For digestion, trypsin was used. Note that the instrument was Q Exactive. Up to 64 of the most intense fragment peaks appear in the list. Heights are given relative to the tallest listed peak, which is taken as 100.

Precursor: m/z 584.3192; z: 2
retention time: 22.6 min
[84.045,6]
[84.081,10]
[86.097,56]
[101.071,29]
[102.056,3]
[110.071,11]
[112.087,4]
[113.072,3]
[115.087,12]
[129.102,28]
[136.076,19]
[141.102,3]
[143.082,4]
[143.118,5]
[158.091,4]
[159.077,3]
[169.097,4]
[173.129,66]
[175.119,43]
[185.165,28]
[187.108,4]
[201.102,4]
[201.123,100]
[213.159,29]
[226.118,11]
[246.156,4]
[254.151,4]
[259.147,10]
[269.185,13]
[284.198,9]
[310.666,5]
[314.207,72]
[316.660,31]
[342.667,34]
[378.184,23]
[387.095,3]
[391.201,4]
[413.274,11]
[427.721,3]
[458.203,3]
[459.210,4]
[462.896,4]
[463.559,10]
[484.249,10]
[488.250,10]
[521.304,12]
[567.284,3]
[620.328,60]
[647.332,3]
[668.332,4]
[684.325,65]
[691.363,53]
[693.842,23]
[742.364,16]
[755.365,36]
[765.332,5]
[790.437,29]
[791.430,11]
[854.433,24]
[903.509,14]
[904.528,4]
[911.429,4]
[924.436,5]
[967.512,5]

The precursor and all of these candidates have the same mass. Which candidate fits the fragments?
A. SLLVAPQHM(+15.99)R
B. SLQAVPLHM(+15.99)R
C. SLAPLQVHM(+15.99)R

SLLVAPQHM(+15.99)R, labeled A.

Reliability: almost certain, 99%
Peaks accounted for: 84.045 immonium Q-NH3; 86.097 immonium L/I; 101.071 immonium Q; 110.071 immonium H; 112.087 immonium R-NH3; 141.102 int(AP-CO); 158.091 y1-NH3; 169.097 int(AP); 173.129 a2; 175.119 y1; 185.165 int(LV-CO); 201.123 b2; 213.159 int(LV); 226.118 int(PQ); 284.198 int(LVA); 310.666 y5-CH4SO++; 314.207 b3; 342.667 y5++; 378.184 y6++; 413.274 b4; 427.721 y7++; 459.210 y3; 620.328 y5-CH4SO; 684.325 y5; 691.363 y6-CH4SO; 755.365 y6; 790.437 y7-CH4SO; 854.433 y7; 967.512 y8